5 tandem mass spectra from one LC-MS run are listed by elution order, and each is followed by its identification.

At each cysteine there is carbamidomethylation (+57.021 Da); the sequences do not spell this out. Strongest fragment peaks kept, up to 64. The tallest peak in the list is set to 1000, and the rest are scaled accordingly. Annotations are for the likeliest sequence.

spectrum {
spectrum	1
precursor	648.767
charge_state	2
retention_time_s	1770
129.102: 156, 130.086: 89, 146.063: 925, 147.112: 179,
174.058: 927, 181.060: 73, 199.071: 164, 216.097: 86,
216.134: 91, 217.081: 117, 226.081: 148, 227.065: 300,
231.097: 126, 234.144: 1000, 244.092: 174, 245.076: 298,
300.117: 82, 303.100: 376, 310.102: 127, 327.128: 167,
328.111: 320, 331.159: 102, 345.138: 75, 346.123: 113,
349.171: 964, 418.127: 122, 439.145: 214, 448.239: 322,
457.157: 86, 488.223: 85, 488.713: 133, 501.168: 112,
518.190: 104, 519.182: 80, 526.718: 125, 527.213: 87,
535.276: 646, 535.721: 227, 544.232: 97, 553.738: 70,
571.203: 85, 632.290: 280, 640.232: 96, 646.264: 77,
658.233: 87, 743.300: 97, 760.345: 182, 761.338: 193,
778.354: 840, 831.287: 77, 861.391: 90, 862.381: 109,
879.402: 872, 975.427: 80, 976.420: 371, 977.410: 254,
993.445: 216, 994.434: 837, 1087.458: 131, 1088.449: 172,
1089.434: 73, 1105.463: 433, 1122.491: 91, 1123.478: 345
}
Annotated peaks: y1-H2O 129.102; y1-NH3 130.086; y1 147.112; internal NT 216.097; y2-H2O 216.134; internal EN-H2O 226.081; internal TE 231.097; y2 234.144; internal EN 244.092; internal ENT-H2O 327.128; y3-H2O 331.159; internal ENT 345.138; y3 349.171; y4 448.239; y9-H2O(2+) 488.223; y9-NH3(2+) 488.713; b4 519.182; y5 535.276; y6-NH3 632.290; y7-H2O 760.345; y7 778.354; b7-H2O 831.287; y8-H2O 861.391; y8-NH3 862.381; y8 879.402; y9-H2O 975.427; y9-NH3 976.420; y9 993.445; y10-NH3 1105.463; y10 1122.491
Call: [+43.0058]-MENTENSVDSK [0.90]

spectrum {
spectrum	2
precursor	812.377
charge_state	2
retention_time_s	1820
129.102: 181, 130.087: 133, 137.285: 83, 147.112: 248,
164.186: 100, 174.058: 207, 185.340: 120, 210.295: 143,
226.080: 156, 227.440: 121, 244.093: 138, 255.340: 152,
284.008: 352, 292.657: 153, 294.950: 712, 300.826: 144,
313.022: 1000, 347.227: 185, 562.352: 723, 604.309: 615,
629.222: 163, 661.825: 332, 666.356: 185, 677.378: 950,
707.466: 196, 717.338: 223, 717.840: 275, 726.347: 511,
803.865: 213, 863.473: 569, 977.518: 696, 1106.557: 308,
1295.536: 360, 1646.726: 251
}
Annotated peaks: y1-H2O 129.102; y1-NH3 130.087; y1 147.112; b1 174.058; internal EN-H2O 226.080; internal EN 244.093; y3 347.227; y5 562.352; y11(2+) 604.309; b5-H2O 629.222; y6 677.378; y13-NH3(2+) 717.338; y13-NH3(2+) isotope 717.840; prec-NH3(2+) 803.865; y8 863.473; y9 977.518; y10 1106.557
Call: [+42.0106]-MENTENSVDSKSIK [0.99]

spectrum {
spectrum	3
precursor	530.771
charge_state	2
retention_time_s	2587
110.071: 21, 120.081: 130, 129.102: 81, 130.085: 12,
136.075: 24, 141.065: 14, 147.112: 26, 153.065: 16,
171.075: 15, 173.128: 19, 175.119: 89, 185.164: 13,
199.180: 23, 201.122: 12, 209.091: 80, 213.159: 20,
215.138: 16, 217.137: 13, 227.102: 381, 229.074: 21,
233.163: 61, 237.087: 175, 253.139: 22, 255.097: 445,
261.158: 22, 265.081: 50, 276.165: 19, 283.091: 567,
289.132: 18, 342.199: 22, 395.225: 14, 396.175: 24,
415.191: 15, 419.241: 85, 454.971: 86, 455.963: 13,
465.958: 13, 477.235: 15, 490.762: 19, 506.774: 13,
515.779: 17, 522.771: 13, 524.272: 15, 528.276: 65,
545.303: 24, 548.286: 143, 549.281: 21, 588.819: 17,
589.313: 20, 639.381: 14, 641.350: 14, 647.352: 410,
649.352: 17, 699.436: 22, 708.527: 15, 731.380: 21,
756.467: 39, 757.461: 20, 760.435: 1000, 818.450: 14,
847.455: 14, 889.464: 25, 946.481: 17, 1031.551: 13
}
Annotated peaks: y1 175.119; internal IV-CO 185.164; internal IV 213.159; b2-H2O 283.091; y2-NH3 289.132; internal EIV 342.199; b3-H2O 396.175; y3 419.241; y4 548.286; y5 647.352; y6 760.435
Call: [+42.0106]-EEIVELMR [0.99]

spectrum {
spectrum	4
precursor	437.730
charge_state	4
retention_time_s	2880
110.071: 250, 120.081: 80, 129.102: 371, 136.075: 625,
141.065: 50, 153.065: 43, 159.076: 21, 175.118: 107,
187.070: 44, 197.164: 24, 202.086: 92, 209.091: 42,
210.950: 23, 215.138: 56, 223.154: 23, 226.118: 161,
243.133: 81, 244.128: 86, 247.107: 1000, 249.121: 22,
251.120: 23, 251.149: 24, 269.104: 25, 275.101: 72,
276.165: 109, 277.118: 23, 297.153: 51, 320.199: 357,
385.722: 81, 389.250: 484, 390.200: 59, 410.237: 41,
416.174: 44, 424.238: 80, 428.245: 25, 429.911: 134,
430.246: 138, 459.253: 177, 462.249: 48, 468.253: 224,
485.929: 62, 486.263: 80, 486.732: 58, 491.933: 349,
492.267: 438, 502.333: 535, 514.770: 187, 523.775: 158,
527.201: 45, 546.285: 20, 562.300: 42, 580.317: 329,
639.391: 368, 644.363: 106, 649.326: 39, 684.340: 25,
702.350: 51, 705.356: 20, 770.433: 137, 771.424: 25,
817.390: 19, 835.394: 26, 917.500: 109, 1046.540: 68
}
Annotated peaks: Imm-H 110.071; Imm-F 120.081; Imm-Y 136.075; internal AD-CO 159.076; y1 175.118; internal AD 187.070; internal LT 215.138; internal HI-CO 223.154; internal LE 243.133; internal DK 244.128; a2 247.107; internal EF-CO 249.121; internal HI 251.149; internal MH 269.104; b2 275.101; y2 276.165; internal EF 277.118; y5(2+) 320.199; y6(2+) 385.722; y3 389.250; internal LEF 390.200; internal FMH 416.174; y10(3+) 429.911; y10(3+) isotope 430.246; y7(2+) 459.253; y11(3+) 468.253; y12(3+) 491.933; y12(3+) isotope 492.267; y4 502.333; y8-H2O(2+) 514.770; y8(2+) 523.775; y13(3+) 546.285; y9(2+) 580.317; y5 639.391; y10(2+) 644.363; b6 702.350; y6 770.433; y7 917.500; y8 1046.540
Call: [-17.0265]-QYADKLEFMHILTR [0.90]

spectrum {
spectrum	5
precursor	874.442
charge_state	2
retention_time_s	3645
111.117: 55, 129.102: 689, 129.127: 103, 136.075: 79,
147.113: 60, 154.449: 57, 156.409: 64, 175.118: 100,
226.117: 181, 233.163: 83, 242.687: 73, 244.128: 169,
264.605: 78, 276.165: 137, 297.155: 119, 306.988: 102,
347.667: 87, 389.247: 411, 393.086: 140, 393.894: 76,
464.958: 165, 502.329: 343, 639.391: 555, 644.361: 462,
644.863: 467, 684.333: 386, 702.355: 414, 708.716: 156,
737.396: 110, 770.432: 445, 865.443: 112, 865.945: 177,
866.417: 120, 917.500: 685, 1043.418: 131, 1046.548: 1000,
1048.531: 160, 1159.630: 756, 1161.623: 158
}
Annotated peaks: Imm-Y 136.075; y1 175.118; internal DK 244.128; y2 276.165; y3 389.247; y4 502.329; y5 639.391; y10(2+) 644.361; y10(2+) isotope 644.863; b6-H2O 684.333; b6 702.355; y12(2+) 737.396; y6 770.432; prec-H2O(2+) 865.443; prec-NH3(2+) 865.945; y7 917.500; y8 1046.548; y9 1159.630
Call: [-17.0265]-QYADKLEFMHILTR [0.99]

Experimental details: The material is from Homo sapiens. Proteolysis was carried out with trypsin. MS/MS fragmentation: HCD.